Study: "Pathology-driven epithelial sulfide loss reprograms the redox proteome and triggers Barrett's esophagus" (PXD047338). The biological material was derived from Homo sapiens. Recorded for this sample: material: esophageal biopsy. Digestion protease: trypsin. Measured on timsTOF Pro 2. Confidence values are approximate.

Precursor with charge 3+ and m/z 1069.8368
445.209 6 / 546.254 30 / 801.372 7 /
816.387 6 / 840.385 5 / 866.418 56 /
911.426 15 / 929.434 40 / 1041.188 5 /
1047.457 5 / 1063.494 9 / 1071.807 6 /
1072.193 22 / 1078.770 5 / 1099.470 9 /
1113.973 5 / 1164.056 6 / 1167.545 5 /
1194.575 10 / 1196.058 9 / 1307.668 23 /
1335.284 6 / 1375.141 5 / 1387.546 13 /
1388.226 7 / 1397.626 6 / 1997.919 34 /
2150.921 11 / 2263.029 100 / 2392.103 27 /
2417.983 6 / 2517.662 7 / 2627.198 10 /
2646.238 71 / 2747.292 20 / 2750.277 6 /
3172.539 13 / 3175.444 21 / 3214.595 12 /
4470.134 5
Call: unidentified
Neutral mass: 3206.489 Da